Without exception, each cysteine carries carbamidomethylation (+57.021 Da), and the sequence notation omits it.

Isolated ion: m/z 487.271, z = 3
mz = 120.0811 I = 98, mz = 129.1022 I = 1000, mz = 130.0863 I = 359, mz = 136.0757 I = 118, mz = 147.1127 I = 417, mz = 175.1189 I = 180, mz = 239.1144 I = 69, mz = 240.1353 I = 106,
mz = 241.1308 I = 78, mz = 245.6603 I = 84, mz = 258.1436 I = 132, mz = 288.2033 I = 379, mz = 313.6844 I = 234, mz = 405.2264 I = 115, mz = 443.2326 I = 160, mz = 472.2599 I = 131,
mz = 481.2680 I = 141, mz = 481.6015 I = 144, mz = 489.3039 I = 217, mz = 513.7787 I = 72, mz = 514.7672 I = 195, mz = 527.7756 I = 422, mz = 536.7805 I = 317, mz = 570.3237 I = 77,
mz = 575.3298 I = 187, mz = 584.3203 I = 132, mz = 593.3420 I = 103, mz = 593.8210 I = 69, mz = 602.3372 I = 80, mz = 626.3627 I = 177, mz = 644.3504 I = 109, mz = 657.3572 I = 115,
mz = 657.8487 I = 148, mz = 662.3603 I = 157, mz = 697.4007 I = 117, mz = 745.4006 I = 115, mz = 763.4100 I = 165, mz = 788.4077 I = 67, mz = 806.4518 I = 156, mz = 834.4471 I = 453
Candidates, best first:
1) TRFLGSTAHTLQK (0.99)
Modifications: none
Formula: C64H106N20O19
Calculated mass: 1458.7943 Da
Matched intensity: 74%
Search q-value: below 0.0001
Protein match: Coagulation factor IX (f9a, A0A8P4GQN2)
Taxon: Dicentrarchus labrax
Neutral mass: 1458.791 Da
What each peak is: 120.08 -> Imm-F, 129.10 -> y1-H2O, 130.09 -> y1-NH3, 147.11 -> y1, 239.11 -> HT internal, 241.13 -> b2-NH3, 258.14 -> y2-NH3, 313.68 -> y5²⁺, 405.23 -> b3, 481.27 -> precursor-H2O³⁺, 481.60 -> precursor-NH3³⁺, 489.30 -> y4, 527.78 -> b10-H2O²⁺, 536.78 -> b10²⁺, 575.33 -> b5, 584.32 -> b11-H2O²⁺, 626.36 -> y5, 644.35 -> b6-H2O, 657.36 -> b12²⁺, 662.36 -> b6, 697.40 -> y6, 745.40 -> b7-H2O, 763.41 -> b7, 806.45 -> a8, 834.45 -> b8

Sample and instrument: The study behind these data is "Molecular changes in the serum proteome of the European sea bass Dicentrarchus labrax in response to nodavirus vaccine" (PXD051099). Taxonomy: Dicentrarchus labrax. Recorded for this sample: material: blood serum. Proteolytic enzyme: trypsin. Data acquired on Orbitrap Exploris 480.